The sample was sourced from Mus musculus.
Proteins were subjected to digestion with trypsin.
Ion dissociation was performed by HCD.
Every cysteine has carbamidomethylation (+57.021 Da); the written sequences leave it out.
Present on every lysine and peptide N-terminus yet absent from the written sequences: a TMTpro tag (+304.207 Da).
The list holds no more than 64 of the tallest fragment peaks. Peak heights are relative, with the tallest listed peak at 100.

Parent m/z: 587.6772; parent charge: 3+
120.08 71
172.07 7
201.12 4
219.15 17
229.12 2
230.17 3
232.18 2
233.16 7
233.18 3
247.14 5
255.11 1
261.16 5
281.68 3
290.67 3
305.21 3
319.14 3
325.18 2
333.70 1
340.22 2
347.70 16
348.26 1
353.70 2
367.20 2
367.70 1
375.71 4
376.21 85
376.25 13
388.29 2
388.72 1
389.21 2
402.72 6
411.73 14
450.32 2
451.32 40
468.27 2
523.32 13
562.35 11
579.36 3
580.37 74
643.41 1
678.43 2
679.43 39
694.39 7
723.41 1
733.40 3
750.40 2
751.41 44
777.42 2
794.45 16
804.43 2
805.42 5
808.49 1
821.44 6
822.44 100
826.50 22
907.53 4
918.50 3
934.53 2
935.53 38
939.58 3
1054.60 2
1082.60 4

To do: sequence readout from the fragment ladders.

At charge 3+, a precursor m/z of 587.6772 gives a neutral mass of 1760.010 Da.

Beginning at water plus a proton (19.018), read the y ions from the C-terminus:
y1 451.32: +432.30 = K(+304.21)
y2 580.37: +129.05 = E
y3 679.43: +99.06 = V
y4 826.50: +147.07 = F
y5 939.58: +113.08 = L/I
Remainder from the last y ion to MH+: 821.44 = a gap (residues unknown)

b ladder (N-terminus first), start = proton (1.007):
b1 376.25: +375.24 = A with the terminal +304.21
b2 523.32: +147.07 = F
b4 694.39: +171.07 = a gap that may be G + N (this step gives no order)
b5 751.41: +57.02 = G
b6 822.44: +71.03 = A
b7 935.53: +113.09 = L/I
b8 1082.60: +147.07 = F
Whole peptide (MH+, less water) minus the last b ion: 660.41 = a gap (residues unknown)

Putting the steps together: AF{171.07}GALFVEK. This is not a full sequence. L stands for leucine or isoleucine, which have the same mass.

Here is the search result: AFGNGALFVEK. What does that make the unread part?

171.07 = GN (calculated 171.064)
The whole peptide comes to 1760.012 Da, against 1760.010 measured.

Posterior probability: 99%
Fragment annotation:
451.32  y1
580.37  y2
679.43  y3
340.22  y3++
826.50  y4
939.58  y5
376.25  b1
523.32  b2
694.39  b4
751.41  b5
822.44  b6
935.53  b7
1082.60  b8
562.35  y2-H2O
281.68  y2-H2O++
808.49  y4-H2O
733.40  b5-H2O
804.43  b6-H2O
805.42  b6-NH3
918.50  b7-NH3
348.26  a1
723.41  a5
794.45  a6
907.53  a7
1054.60  a8
172.07  internal GN
201.12  internal VE-CO
219.15  internal FV-CO
229.12  internal VE
233.16  internal LF-CO
247.14  internal FV
261.16  internal LF
319.14  internal FGN
120.08  immonium F
305.21  intact tag